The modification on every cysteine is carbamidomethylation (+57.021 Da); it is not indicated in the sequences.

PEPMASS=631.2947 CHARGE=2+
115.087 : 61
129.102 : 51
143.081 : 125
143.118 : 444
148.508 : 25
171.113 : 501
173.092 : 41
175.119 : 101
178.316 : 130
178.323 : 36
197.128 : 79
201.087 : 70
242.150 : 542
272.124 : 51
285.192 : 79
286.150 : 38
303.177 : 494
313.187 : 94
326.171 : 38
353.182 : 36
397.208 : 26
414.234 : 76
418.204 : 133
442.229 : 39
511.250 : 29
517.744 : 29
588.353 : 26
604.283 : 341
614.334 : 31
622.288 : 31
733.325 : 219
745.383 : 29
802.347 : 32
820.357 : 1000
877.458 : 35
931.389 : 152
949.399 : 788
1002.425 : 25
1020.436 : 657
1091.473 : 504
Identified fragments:
m/z 175.119: y1 +R
m/z 303.177: y2 +Q
m/z 418.204: y3 +D
m/z 604.283: y4 +W
m/z 733.325: y5 +E
m/z 820.357: y6 +S
m/z 949.399: y7 +E
m/z 1020.436: y8 +A
m/z 1091.473: y9 +A
m/z 171.113: b2 +GL
m/z 242.150: b3 +A
m/z 313.187: b4 +A
m/z 442.229: b5 +E
m/z 286.150: y2-NH3
m/z 802.347: y6-H2O
m/z 931.389: y7-H2O
m/z 1002.425: y8-H2O
m/z 511.250: b6-H2O
m/z 143.118: a2
m/z 285.192: a4
m/z 414.234: a5
m/z 622.288: prec-H2O++
m/z 115.087: internal AA-CO
m/z 143.081: internal AA
m/z 173.092: internal AE-CO
m/z 201.087: internal AE
m/z 272.124: internal AAE
Proposed sequence: GLAAESEWDQR - 0.99
PTMs: none
Molecular formula: C53H80N16O20
Error: +1.1 ppm
Intensity explained: 92%
Bonds covered: 9 of 10
Observed mass: 1260.575 Da
Residues whose order the peaks leave open: G1-L2

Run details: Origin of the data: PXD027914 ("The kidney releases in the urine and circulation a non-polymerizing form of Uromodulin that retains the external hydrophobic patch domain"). Recorded for this sample: organism: Homo sapiens; method: Orbitrap Fusion Lumos, trypsin digest, EThcD. Proteins were digested with trypsin. Peptides were fragmented with HCD.